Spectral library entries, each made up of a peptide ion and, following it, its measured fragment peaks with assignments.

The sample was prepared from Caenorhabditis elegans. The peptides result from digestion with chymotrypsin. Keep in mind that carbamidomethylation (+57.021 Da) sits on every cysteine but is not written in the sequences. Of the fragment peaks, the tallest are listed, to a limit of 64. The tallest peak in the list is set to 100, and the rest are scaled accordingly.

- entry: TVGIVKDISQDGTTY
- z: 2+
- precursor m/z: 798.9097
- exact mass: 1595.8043
|mz|Abundance|Ion|
|:-:|:-:|:-:|
|136.08|11|immonium Y|
|143.12|7|int GI-CO|
|165.05|5||
|171.11|6|int GI|
|173.13|100|a2|
|182.08|28|y1|
|185.09|13|int TT-H2O|
|188.07|5||
|201.12|36|b2|
|203.10|4|int TT|
|205.10|4||
|216.10|4|int SQ|
|228.10|3||
|228.17|8|int VK|
|237.12|7||
|240.13|5|b3-H2O|
|242.11|7||
|244.09|4|int QD|
|256.09|6||
|258.15|44|b3|
|265.12|10|y2-H2O|
|270.18|7|int VGI|
|283.13|37|y2|
|311.17|3||
|322.14|3||
|331.13|4|int SQD|
|339.13|6||
|343.20|4|int VKD|
|343.24|22|a4|
|348.16|10||
|353.22|4|b4-H2O|
|357.14|7||
|357.21|7|b7 2+|
|371.23|15|b4|
|385.21|3||
|452.29|6|b5-H2O|
|456.28|4|int IVKD|
|467.23|5||
|468.17|4||
|470.30|6|b5|
|471.18|4||
|513.31|13||
|572.31|3||
|598.40|3|b6|
|626.39|11||
|687.34|6||
|695.41|5|b7-H2O|
|713.42|20|b7|
|744.36|6||
|786.40|6||
|826.51|12|b8|
|827.39|5||
|841.48|5||
|843.43|5||
|926.46|7||
|956.51|13||
|1013.54|4||
|1027.51|3||
|1068.57|3||
|1096.57|10||
|1127.53|4|y10|
|1156.63|6|b11|
|1226.59|4|y11|
|1396.71|4|y13|
Estimated probability: 0.99